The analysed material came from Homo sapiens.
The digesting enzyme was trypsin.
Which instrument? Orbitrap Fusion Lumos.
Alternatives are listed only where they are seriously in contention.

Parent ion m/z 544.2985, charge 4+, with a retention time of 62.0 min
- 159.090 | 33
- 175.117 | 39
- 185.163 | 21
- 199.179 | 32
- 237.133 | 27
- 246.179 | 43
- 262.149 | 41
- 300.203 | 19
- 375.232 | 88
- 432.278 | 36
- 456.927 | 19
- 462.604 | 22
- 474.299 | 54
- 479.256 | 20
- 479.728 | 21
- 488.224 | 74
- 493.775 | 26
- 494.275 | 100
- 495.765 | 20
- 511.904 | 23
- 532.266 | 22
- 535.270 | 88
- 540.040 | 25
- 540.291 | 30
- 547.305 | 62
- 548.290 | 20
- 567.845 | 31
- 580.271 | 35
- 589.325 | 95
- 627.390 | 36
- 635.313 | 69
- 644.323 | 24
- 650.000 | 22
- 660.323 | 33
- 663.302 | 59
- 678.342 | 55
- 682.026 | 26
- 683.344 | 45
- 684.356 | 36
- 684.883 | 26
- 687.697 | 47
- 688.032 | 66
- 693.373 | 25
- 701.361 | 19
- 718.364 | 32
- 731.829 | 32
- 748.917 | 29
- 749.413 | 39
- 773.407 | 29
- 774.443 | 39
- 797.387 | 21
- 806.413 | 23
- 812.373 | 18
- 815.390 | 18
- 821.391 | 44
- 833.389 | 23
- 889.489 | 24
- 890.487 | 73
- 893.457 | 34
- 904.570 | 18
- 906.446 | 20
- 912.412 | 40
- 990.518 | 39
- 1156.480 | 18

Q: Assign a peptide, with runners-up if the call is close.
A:
1. IIRPFFLKHESQMDSVVK (0.99)

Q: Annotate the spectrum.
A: y11-H2O²⁺ = 635.313; y17³⁺ isotope = 688.032; y5 = 547.305; y6 = 678.342; y17³⁺ = 687.697; y2 = 246.179; b12²⁺ isotope = 749.413; b5 = 627.390; y4 = 432.278; y10²⁺ = 580.271; y6-H2O = 660.323; a2 = 199.179; b9-H2O²⁺ = 567.845; precursor-NH3⁴⁺ isotope = 540.291; b12²⁺ = 748.917; b11²⁺ = 684.883; precursor-NH3⁴⁺ = 540.040; y11²⁺ = 644.323; y7 = 806.413; y16³⁺ = 650.000; internal RPFF = 548.290; b15-H2O²⁺ = 906.446; b11³⁺ = 456.927

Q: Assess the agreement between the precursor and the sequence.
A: The error is -3.2 ppm relative to the theoretical m/z of 544.3002.

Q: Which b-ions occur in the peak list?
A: b5, b11 and b12.